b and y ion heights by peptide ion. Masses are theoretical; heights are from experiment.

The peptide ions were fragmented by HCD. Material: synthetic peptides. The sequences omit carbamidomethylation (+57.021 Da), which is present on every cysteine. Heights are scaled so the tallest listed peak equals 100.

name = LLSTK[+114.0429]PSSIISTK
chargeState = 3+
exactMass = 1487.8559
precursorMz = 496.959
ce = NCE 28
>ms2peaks
ion 147.113: 3 y1
ion 227.175: 32 b2
ion 248.160: 3 y2
ion 314.207: 3 b3
ion 329.200: 2 b5++
ion 335.193: 14 y3
ion 415.255: 1 b4
ion 416.742: 20 y8++
ion 448.277: 17 y4
ion 537.811: 30 y9++
ion 561.361: 6 y5
ion 588.335: 10 y10++
ion 631.851: 46 y11++
ion 648.393: 11 y6
ion 657.393: 6 b5
ion 688.393: 14 y12++
ion 735.425: 13 y7
ion 832.477: 100 y8
ion 928.510: 3 b8
ion 1041.594: 2 b9
ion 1074.615: 4 y9

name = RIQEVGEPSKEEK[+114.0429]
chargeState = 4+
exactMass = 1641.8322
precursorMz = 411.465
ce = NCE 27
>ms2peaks
ion 199.629: 2 b3++
ion 261.156: 7 y1
ion 264.150: 5 b4++
ion 270.192: 13 b2
ion 277.812: 3 y6+++
ion 313.685: 1 b5++
ion 390.198: 2 y2
ion 398.251: 25 b3
ion 416.214: 100 y6++
ion 519.241: 1 y3
ion 527.294: 89 b4
ion 626.362: 12 b5
ion 647.336: 4 y4
ion 683.383: 15 b6
ion 734.368: 11 y5
ion 812.426: 3 b7
ion 831.421: 23 y6

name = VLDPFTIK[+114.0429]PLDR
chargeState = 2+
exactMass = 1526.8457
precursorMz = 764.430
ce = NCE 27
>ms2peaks
ion 175.119: 8 y1
ion 213.160: 9 b2
ion 328.187: 13 b3
ion 478.780: 3 y7++
ion 500.283: 29 y4
ion 552.314: 4 y8++
ion 572.308: 6 b5
ion 600.840: 100 y9++
ion 658.354: 34 y10++
ion 673.356: 4 b6
ion 714.896: 5 y11++
ion 742.421: 28 y5
ion 786.440: 7 b7
ion 855.505: 16 y6
ion 956.552: 23 y7
ion 1028.578: 8 b8
ion 1103.621: 8 y8
ion 1200.674: 28 y9
ion 1315.700: 11 y10

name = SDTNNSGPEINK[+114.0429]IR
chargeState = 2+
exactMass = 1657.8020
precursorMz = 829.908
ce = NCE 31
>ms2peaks
ion 175.119: 21 y1
ion 203.066: 9 b2
ion 288.203: 18 y2
ion 304.114: 7 b3
ion 418.157: 5 b4
ion 492.285: 8 y7++
ion 520.796: 4 y8++
ion 530.341: 12 y3
ion 532.200: 8 b5
ion 564.312: 2 y9++
ion 619.232: 9 b6
ion 621.333: 3 y10++
ion 644.384: 42 y4
ion 676.253: 1 b7
ion 678.355: 3 y11++
ion 728.879: 4 y12++
ion 757.468: 18 y5
ion 886.510: 6 y6
ion 983.563: 74 y7
ion 1015.433: 1 b10
ion 1040.585: 100 y8
ion 1127.617: 55 y9
ion 1241.660: 18 y10
ion 1355.703: 4 y11
ion 1456.750: 1 y12